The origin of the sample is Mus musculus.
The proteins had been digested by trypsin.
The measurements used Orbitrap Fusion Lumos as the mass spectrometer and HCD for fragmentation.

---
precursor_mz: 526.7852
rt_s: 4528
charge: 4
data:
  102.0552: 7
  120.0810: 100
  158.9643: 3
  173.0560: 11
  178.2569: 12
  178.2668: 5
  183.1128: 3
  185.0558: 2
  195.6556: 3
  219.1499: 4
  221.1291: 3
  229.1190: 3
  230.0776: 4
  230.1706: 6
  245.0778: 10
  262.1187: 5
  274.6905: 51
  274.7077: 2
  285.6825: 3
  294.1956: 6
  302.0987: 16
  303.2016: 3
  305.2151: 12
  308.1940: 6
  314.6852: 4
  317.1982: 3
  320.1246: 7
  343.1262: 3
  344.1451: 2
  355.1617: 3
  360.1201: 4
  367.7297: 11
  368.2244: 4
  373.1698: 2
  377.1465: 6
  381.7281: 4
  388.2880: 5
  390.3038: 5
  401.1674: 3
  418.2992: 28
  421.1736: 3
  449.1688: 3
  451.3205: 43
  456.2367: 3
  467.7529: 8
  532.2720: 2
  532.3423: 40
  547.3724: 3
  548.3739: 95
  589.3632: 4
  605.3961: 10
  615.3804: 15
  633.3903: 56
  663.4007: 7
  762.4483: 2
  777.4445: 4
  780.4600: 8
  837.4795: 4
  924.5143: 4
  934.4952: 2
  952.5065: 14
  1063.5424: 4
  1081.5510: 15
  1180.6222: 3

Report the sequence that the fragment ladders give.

From precursor m/z 526.7852 and charge 4+, the neutral mass comes to 2103.112 Da.

Stepping through the y ions from the C-terminus, beginning from water plus a proton (19.018):
y1 451.3205: +432.3027 = K(+304.21)
y2 548.3739: +97.0534 = P
y3 663.4007: +115.0268 = D
y4 777.4445: +114.0438 = N
y5 924.5143: +147.0698 = F
What remains between the final y ion and the whole peptide (MH+)? 1179.60 = residues not identified by this step

b series, reading in from the N-terminus, initial value a proton (1.007):
b1 418.2992: +417.2919 = L/I with the terminal +304.21
b2 532.3423: +114.0431 = N
b3 633.3903: +101.0480 = T
b4 780.4600: +147.0697 = F
b5 837.4795: +57.0195 = G
b6 952.5065: +115.0270 = D
b7 1081.5510: +129.0445 = E
b8 1180.6222: +99.0712 = V

The assignment is (+304.21)-LNTFGDEVFNDPK(+304.21), and calculation gives its mass as 2103.113 Da. The mass differences alone cannot distinguish L from I.

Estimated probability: 99%
Labelled peaks: 451.32 is y1; 548.37 is y2; 274.69 is y2^2; 663.40 is y3; 777.44 is y4; 924.51 is y5; 418.30 is b1; 532.34 is b2; 633.39 is b3; 780.46 is b4; 837.48 is b5; 952.51 is b6; 1081.55 is b7; 1180.62 is b8; 615.38 is b3-18; 762.45 is b4-18; 934.50 is b6-18; 1063.54 is b7-18; 390.30 is a1; 605.40 is a3; 173.06 is int(GD); 229.12 is int(EV); 230.08 is int(ND); 245.08 is int(DE); 262.12 is int(FN); 302.10 is int(GDE); 320.12 is int(FGD); 344.15 is int(DEV); 377.15 is int(FND); 401.17 is int(GDEV); 421.17 is int(TFGD); 449.17 is int(FGDE); 102.06 is E immonium; 120.08 is F immonium; 305.22 is cleaved tag